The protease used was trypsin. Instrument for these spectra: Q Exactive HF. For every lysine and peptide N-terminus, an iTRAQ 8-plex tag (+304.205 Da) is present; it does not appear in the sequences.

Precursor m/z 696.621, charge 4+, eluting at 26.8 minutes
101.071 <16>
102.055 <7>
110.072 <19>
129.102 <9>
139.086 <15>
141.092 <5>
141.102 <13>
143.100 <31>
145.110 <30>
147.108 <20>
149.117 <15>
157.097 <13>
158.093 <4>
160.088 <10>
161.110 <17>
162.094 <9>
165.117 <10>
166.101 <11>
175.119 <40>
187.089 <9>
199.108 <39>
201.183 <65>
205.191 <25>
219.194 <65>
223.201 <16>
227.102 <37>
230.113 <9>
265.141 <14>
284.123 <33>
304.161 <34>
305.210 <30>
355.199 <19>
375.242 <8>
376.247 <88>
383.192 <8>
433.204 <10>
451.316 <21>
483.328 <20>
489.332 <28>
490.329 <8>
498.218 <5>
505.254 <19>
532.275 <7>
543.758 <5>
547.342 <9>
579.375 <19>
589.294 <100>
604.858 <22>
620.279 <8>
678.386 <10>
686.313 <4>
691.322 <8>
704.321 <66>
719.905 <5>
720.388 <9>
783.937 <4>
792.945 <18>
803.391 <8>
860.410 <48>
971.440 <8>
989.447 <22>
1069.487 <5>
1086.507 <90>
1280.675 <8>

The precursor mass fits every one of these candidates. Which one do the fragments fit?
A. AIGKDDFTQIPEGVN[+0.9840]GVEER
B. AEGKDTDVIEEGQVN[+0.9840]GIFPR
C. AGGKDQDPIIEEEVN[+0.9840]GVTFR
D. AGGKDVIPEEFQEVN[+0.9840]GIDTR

AIGKDDFTQIPEGVN[+0.9840]GVEER, option A.

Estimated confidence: 99%
Matched peaks: y5 589.294 | y10 1086.507 | b1 376.247 | y6 704.321 | y8 860.410 | y1 175.119 | internal PE-CO 199.108 | internal PE 227.102 | y2 304.161 | internal PEG 284.123 | tag ion 305.210 | b2 489.332 | b6^2+ 604.858 | y9 989.447 | b9^2+ 792.945 | imm. Q 101.071 | internal GV 157.097 | y3 433.204 | b7^2+ 678.386 | internal TQ 230.113 | b5^2+ 547.342 | internal GV-CO 129.102 | internal PEGV 383.192 | internal GK 490.329 | y7 803.391 | y9-H2O 971.440 | y4 532.275 | imm. E 102.055 | b8-H2O^2+ 719.905 | y10-NH3 1069.487 | internal PEGVN[+0.9840] 498.218 | y10^2+ 543.758 | y6-H2O 686.313 | b9-H2O^2+ 783.937 | y1-NH3 158.093